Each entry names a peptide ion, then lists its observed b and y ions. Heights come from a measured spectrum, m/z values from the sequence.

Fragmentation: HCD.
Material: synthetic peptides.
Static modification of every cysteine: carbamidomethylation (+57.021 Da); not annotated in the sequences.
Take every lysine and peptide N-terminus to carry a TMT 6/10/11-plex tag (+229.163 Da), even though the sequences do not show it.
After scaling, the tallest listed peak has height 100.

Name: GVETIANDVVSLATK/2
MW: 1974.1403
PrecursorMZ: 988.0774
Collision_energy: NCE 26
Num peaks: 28
287.192 17 b1
376.276 81 y1
386.260 45 b2
477.323 80 y2
515.303 75 b3
548.361 85 y3
588.345 14 y9(2+)
616.350 50 b4
661.445 29 y4
729.434 100 b5
748.477 86 y5
800.472 48 b6
847.545 44 y6
914.514 26 b7
946.613 90 y7
1029.541 95 b8
1061.640 22 y8
1128.610 38 b9
1175.683 37 y9
1227.678 48 b10
1246.720 67 y10
1314.710 14 b11
1359.804 18 y11
1427.794 17 b12
1460.852 22 y12
1498.831 24 b13
1589.895 17 y13
1599.879 15 b14

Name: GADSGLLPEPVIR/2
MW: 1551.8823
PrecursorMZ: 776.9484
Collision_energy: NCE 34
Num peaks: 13
175.119 47 y1
287.192 12 b1
358.229 12 b2
473.256 82 b3
484.324 100 y4
560.288 6 b4
617.309 12 b5
710.420 24 y6
730.393 41 b6
823.504 6 y7
843.477 53 b7
1069.573 29 b9
1080.641 29 y10

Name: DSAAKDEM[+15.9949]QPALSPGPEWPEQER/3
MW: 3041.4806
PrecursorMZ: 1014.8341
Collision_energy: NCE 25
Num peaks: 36
175.119 9 y1
345.197 9 b1
432.220 7 y3
466.284 5 b5(2+)
523.798 40 b6(2+)
588.319 9 b7(2+)
612.786 26 y10(2+)
656.302 12 y11(2+)
658.315 26 y5
661.837 7 b8(2+)
725.866 51 b9(2+)
774.392 2 b10(2+)
796.889 14 y14(2+)
809.911 23 b11(2+)
844.395 21 y6
866.453 67 b12(2+)
909.969 100 b13(2+)
958.495 2 b14(2+)
987.006 9 b15(2+)
1046.588 2 b6
1070.490 9 y8
1100.054 21 b17(2+)
1127.512 7 y9
1193.094 21 b18(2+)
1224.564 67 y10
1306.141 7 b20(2+)
1311.596 35 y11
1322.666 5 b8
1349.653 9 y22(2+)
1424.680 12 y12
1434.692 7 b22(2+)
1450.725 7 b9
1495.718 2 y13
1592.770 14 y14
1818.931 5 b13
1996.907 2 y17